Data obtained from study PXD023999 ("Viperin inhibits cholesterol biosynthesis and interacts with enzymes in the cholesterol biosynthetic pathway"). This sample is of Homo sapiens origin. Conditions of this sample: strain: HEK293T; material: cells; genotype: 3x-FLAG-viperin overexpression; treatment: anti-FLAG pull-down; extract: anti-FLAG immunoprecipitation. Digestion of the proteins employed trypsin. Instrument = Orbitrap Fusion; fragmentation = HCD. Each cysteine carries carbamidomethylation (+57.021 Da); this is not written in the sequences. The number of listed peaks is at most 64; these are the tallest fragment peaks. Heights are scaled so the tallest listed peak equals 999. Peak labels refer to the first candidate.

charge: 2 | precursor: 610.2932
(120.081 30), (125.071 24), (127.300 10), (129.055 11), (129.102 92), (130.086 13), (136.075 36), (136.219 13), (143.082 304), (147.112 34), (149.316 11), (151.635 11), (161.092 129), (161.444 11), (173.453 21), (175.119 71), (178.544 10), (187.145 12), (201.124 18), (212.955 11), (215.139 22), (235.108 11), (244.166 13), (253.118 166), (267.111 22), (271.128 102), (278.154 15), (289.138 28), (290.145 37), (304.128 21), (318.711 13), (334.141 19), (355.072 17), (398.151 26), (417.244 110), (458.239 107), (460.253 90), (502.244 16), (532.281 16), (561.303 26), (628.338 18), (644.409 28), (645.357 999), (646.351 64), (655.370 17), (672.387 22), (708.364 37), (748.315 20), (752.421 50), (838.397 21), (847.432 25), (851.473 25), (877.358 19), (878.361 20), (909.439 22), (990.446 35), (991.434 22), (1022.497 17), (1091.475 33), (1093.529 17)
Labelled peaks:
  175.119 y1
  290.145 y2
  748.315 y6
  877.358 y7
  990.446 y8
  1091.475 y9
  878.361 y7 iso1
Proposed sequence: KTLEEDVDDR - strong, 90%
Modified residues: none; Elemental formula: C49H82N14O22; Theoretical neutral mass: 1218.5728 Da; Error: -0.8 ppm; Explained intensity: 7%; Backbone bonds with an ion: 6 of 9; Organism: Homo sapiens; Observed mass: 1218.572 Da; Order not fixed by the main ion series: E5-D8